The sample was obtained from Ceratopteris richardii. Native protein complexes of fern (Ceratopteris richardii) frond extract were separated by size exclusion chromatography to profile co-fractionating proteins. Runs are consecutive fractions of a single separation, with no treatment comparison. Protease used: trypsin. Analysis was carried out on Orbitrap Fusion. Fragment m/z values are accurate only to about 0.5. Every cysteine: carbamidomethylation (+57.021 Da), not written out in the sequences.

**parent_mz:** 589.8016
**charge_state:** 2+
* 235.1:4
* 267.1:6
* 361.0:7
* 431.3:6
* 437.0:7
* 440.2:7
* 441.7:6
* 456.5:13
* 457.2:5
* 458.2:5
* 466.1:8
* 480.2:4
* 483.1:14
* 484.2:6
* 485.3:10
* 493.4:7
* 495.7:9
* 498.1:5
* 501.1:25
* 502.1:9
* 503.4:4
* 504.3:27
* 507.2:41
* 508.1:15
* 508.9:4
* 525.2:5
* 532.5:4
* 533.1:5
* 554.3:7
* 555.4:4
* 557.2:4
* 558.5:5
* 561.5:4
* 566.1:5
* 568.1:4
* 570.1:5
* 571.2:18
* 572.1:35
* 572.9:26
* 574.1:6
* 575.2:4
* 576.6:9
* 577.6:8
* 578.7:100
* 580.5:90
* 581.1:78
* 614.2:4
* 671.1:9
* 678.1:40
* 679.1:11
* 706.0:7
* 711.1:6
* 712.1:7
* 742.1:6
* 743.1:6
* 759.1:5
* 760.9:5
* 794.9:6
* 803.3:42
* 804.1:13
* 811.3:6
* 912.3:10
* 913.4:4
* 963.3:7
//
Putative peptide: AVEHAGIPHTF - secure, 99%
Modifications: none; Formula: C54H79N15O15; Precursor error: +0.5 ppm; Explained intensity: 35%; Backbone bonds with an ion: 6 of 10; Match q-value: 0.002
Annotated peaks:
m/z 580.5: precursor-H2O^2
m/z 507.2: b10^2
m/z 678.1: b7
m/z 501.1: y4
m/z 483.1: y4-H2O
m/z 456.5: b9^2
m/z 679.1: b7 M+1
m/z 912.3: b9
m/z 671.1: y6
m/z 502.1: y4 M+1
m/z 495.7: y9-H2O^2
m/z 437.0: b4
m/z 742.1: y7
m/z 484.2: y4-H2O M+1
m/z 267.1: y2
m/z 614.2: y5
m/z 913.4: b9 M+1